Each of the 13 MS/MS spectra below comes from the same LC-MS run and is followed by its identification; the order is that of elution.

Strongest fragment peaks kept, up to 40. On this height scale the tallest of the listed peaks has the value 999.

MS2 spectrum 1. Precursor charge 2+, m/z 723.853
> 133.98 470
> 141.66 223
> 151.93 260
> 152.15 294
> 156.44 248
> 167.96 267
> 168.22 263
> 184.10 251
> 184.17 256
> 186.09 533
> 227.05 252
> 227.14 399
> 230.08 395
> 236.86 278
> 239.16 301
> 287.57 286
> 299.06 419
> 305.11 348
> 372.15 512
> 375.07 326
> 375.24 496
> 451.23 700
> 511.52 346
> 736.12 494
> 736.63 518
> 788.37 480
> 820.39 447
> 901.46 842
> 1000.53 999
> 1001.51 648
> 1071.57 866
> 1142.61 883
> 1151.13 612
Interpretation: IREGM(+15.99)GQLVAANDG
ID confidence: 90%
Mods: oxidation on M5; Elemental formula: C58H99N19O22S; Protein's organism: Homo sapiens; Neutral mass: 1445.691 Da
Assigned peaks: 1000.53 is b9, 1142.61 is b11, 1071.57 is b10, 901.46 is b8, 451.23 is b8^2, 372.15 is AAND internal, 788.37 is b7, 305.11 is y3

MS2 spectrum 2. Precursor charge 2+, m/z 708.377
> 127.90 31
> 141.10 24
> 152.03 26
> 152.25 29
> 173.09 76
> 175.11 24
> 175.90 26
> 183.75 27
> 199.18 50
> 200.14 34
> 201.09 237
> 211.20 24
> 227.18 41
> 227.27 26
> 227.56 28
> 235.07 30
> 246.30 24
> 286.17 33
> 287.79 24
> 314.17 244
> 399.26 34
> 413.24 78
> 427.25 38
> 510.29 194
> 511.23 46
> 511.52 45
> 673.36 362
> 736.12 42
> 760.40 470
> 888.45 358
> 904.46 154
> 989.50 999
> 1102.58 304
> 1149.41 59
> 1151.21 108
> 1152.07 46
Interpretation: AEIITQSPGRSSVA
ID confidence: 90%
Mods: none; Elemental formula: C59H102N18O22; Protein's organism: Homo sapiens; Neutral mass: 1414.739 Da
Assigned peaks: 989.50 is y10, 760.40 is y8, 673.36 is y7, 888.45 is y9, 1102.58 is y11, 314.17 is b3, 201.09 is b2, 510.29 is b5-H2O, 173.09 is a2, 199.18 is II-CO internal, 227.18 is II internal, 427.25 is b4, 399.26 is a4, 286.17 is a3

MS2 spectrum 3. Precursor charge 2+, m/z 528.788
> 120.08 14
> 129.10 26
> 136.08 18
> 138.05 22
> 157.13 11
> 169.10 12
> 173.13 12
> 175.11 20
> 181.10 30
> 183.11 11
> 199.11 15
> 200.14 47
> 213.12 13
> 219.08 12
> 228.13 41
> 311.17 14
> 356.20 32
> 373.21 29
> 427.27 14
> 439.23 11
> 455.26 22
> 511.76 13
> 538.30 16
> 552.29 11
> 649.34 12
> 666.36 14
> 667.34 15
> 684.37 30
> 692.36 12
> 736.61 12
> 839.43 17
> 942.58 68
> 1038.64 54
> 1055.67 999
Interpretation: NLQVTQPTVG
ID confidence: 99%
Mods: none; Elemental formula: C45H77N13O16; Protein's organism: Homo sapiens; Neutral mass: 1055.561 Da
Assigned peaks: 200.14 is a2, 228.13 is b2, 356.20 is b3, 684.37 is b6, 373.21 is y4, 455.26 is b4, 175.11 is y2, 538.30 is b5-H2O, 667.34 is b6-NH3, 666.36 is b6-H2O

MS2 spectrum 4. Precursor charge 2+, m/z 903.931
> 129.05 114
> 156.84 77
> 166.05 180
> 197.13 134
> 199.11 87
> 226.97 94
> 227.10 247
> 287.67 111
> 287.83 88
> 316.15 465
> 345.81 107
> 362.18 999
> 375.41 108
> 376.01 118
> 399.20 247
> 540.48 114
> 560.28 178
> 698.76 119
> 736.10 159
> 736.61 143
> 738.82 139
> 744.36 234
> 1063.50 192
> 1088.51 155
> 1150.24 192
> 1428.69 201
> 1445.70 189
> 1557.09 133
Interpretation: AQGFSDLEKSPSPTPVM(+15.99)
ID confidence: 90%
Mods: oxidation on M17; Elemental formula: C78H123N19O28S; Protein's organism: Homo sapiens; Neutral mass: 1805.847 Da
Assigned peaks: 362.18 is y3, 316.15 is SDL internal, 744.36 is y7, 1428.69 is b14-NH3, 1063.50 is b10, 1445.70 is b14, 166.05 is y1, 560.28 is y5, 197.13 is PV internal, 199.11 is PT internal

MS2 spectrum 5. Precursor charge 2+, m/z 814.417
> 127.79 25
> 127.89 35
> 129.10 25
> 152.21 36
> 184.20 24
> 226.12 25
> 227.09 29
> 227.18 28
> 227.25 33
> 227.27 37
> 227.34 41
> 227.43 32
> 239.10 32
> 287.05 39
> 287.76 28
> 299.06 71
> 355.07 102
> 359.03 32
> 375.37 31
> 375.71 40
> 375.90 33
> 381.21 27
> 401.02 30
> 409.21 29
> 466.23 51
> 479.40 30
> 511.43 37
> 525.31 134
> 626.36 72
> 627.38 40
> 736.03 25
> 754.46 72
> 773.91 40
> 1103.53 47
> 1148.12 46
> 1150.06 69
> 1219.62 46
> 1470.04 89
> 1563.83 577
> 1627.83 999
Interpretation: (-17.03)-QPTVGM(+15.99)NFKTPRGPV
ID confidence: 90%
Mods: cyclisation to pyroglutamate on the N-terminus and oxidation on M6; Elemental formula: C72H114N20O21S; Protein's organism: Homo sapiens; Neutral mass: 1626.819 Da
Assigned peaks: 1627.83 is prec, 525.31 is y5, 626.36 is y6, 754.46 is y7, 466.23 is b5, 1219.62 is y11, 409.21 is b4, 381.21 is a4

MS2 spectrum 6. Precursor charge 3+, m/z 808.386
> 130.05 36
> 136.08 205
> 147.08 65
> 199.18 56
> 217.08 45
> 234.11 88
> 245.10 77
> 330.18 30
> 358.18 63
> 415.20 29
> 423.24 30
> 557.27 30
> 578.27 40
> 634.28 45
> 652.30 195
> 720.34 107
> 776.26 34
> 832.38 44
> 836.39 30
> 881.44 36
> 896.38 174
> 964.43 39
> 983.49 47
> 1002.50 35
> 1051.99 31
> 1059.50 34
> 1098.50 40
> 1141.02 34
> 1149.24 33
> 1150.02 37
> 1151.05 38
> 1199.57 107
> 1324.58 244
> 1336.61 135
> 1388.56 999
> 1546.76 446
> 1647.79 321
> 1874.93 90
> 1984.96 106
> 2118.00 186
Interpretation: AAYDQNITPLHTDFSGSSTERI
ID confidence: 90%
Mods: none; Elemental formula: C104H159N29O38; Protein's organism: Homo sapiens; Neutral mass: 2422.136 Da
Assigned peaks: 1546.76 is y14, 1647.79 is y15, 136.08 is imm. Y, 2118.00 is y19, 1336.61 is y12, 1199.57 is y11, 1984.96 is y18-H2O, 1874.93 is y17, 983.49 is y9, 1098.50 is y10, 1141.02 is y20^2, 1059.50 is y19^2

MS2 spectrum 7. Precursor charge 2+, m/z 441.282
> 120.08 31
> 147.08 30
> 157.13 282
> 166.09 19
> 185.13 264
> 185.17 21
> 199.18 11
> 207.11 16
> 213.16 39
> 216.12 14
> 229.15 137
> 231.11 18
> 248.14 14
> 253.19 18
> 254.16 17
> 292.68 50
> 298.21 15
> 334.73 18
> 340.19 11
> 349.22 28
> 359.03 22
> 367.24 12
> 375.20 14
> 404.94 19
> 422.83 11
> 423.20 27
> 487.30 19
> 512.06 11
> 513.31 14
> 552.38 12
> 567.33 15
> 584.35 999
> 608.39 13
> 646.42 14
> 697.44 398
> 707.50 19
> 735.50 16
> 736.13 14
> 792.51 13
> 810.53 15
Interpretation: ALLAPLRGA
ID confidence: 90%
Other possibilities: IALPGRALA 5%
Mods: none; Elemental formula: C40H72N12O10; Protein's organism: Homo sapiens; Neutral mass: 880.549 Da
Assigned peaks for the first candidate: 584.35 is y6, 697.44 is y7, 157.13 is a2, 185.13 is b2, 292.68 is y6^2, 147.08 is y2, 349.22 is y7^2, 298.21 is b3, 567.33 is y6-NH3, 810.53 is y8, 792.51 is b8, 367.24 is PLR internal

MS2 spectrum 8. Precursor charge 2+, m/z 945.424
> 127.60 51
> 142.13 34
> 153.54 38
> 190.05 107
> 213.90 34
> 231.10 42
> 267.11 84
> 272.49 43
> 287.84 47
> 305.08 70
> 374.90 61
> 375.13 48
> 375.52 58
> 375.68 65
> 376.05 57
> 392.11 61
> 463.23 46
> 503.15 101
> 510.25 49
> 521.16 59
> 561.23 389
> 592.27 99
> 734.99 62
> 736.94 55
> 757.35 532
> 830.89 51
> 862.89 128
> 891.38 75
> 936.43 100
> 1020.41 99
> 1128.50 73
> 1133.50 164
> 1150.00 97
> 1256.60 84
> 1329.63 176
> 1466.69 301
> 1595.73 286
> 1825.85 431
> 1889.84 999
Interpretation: (+42.01)-M(+15.99)DSELKEEIPVHEEF
ID confidence: 99%
Mods: acetylation on the N-terminus and oxidation on M1; Elemental formula: C82H124N18O31S; Protein's organism: Homo sapiens; Neutral mass: 1888.833 Da
Assigned peaks: 1889.84 is prec, 757.35 is y6, 561.23 is y4, 1466.69 is b12, 1595.73 is b13, 1329.63 is b11, 1133.50 is b9, 862.89 is b14^2, 190.05 is b1, 503.15 is b4-H2O, 936.43 is prec-H2O^2, 592.27 is PVHEE internal, 1020.41 is b8, 267.11 is HE internal, 891.38 is b7, 305.08 is b2, 392.11 is b3, 521.16 is b4, 463.23 is PVHE internal

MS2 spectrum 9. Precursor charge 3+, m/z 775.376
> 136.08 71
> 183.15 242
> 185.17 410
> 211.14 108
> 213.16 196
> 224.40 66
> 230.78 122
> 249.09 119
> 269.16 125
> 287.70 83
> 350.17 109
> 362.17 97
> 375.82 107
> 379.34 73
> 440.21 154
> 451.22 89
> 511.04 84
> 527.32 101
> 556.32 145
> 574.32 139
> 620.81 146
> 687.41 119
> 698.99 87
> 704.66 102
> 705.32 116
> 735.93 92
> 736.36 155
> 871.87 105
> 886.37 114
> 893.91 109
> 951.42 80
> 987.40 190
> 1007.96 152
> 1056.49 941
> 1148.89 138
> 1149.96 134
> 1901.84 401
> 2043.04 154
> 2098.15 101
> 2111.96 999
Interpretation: IVPLDNLTKDDLDEEEDTHL
ID confidence: 90%
Mods: none; Elemental formula: C99H158N24O40; Protein's organism: Homo sapiens; Neutral mass: 2323.106 Da
Assigned peaks: 2111.96 is y18, 1056.49 is y18^2, 185.17 is a2, 1901.84 is y16, 183.15 is PL-CO internal, 213.16 is b2, 987.40 is y8, 1007.96 is y17^2, 269.16 is y2, 893.91 is y15^2, 211.14 is PL internal, 704.66 is y18^3, 951.42 is y16^2

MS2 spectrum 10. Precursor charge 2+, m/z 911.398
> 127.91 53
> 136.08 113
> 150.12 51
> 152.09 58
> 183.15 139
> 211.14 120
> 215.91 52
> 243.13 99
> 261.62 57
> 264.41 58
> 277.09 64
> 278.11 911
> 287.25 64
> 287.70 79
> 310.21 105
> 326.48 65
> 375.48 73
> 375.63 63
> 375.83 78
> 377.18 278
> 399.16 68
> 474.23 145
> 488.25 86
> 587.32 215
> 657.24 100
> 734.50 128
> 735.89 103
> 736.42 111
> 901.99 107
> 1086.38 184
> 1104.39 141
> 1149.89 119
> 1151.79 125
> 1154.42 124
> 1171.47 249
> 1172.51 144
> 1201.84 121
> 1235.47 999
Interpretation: YNVPIPEGDEEGNM(+15.99)EL
ID confidence: 90%
Mods: oxidation on M14; Elemental formula: C77H116N18O31S; Protein's organism: Homo sapiens; Neutral mass: 1820.781 Da
Assigned peaks: 1235.47 is y11, 278.11 is b2, 377.18 is b3, 1171.47 is y11-CH4SO, 587.32 is b5, 474.23 is b4, 183.15 is PI-CO internal, 211.14 is PI internal, 136.08 is imm. Y, 310.21 is VPI internal, 243.13 is y2-H2O, 277.09 is M(+15.99)E internal

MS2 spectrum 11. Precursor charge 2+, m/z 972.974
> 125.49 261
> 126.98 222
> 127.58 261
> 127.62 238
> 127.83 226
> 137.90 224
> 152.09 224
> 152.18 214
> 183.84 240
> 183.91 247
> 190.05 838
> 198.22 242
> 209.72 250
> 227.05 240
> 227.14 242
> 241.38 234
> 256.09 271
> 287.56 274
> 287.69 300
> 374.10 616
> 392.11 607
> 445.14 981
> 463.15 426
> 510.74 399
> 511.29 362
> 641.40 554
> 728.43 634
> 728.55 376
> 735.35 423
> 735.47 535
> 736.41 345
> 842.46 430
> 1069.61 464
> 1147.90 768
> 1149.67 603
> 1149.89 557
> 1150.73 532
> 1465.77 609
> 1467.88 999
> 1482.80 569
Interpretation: (+42.01)-M(+15.99)DSAGQDINLNSPNKGLL
ID confidence: 90%
Mods: acetylation on the N-terminus and oxidation on M1; Elemental formula: C80H133N23O31S; Protein's organism: Homo sapiens; Neutral mass: 1943.933 Da
Assigned peaks: 445.14 is b4-H2O, 190.05 is b1, 728.43 is y7, 374.10 is b3-H2O, 1465.77 is y14-NH3, 392.11 is b3, 1482.80 is y14, 641.40 is y6, 1069.61 is y10, 842.46 is y8, 463.15 is b4

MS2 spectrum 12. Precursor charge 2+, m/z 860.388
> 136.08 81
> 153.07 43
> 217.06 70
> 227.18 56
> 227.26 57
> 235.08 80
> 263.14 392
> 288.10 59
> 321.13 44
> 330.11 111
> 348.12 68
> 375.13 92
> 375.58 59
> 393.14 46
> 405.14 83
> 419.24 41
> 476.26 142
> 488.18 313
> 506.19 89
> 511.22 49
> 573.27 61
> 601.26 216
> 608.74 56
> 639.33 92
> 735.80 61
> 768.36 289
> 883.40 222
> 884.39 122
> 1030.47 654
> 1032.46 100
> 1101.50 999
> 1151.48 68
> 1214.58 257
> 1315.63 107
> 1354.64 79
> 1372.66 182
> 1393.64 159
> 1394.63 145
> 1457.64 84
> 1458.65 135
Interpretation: (+42.01)-ASM(+15.99)GTLAFDEYGRPF
ID confidence: 99%
Mods: acetylation on the N-terminus and oxidation on M3; Elemental formula: C77H110N18O25S; Protein's organism: Homo sapiens; Neutral mass: 1718.761 Da
Assigned peaks: 1101.50 is y9, 1030.47 is y8, 263.14 is y2, 488.18 is b5-H2O, 768.36 is y6, 1214.58 is y10, 883.40 is y7, 601.26 is b6-H2O, 1372.66 is y12, 1393.64 is b13-CH4SO, 476.26 is y4, 1458.65 is b13+i, 330.11 is b3-H2O, 1315.63 is y11, 639.33 is y5, 506.19 is b5, 1457.64 is b13, 405.14 is b4, 136.08 is imm. Y, 235.08 is SM(+15.99) internal, 1354.64 is y12-H2O, 217.06 is SM(+15.99)-H2O internal, 348.12 is b3, 419.24 is y3

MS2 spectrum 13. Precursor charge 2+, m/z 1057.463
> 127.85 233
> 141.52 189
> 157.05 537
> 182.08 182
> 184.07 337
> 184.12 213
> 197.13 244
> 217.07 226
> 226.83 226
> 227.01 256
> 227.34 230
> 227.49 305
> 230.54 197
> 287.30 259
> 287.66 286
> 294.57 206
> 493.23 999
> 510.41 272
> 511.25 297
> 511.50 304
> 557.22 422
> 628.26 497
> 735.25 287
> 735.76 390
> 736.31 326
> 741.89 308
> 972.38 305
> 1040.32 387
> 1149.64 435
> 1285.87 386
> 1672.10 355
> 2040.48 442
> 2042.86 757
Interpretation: (+42.01)-AAENEASQESALGAYSPVDY
ID confidence: 90%
Mods: acetylation on the N-terminus; Elemental formula: C90H132N22O37; Protein's organism: Homo sapiens; Neutral mass: 2112.911 Da
Assigned peaks: 493.23 is y4, 628.26 is b6, 557.22 is b5, 972.38 is b9, 182.08 is y1

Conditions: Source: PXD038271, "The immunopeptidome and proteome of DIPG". Sample species: Homo sapiens. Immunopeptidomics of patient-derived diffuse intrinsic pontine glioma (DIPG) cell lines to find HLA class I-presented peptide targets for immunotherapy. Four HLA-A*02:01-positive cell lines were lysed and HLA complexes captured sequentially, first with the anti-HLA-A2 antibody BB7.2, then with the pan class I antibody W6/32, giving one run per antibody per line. Experimental condition: strain: SU-DIPG38; material: cultured cells; health: diffuse intrinsic pontine glioma; medium: tumor stem medium; extract: HLA-A2 peptide pull-down (BB7.2); method: Q Exactive Plus, nanoLC-MS/MS DDA. The analysis was done without digesting the sample with a protease.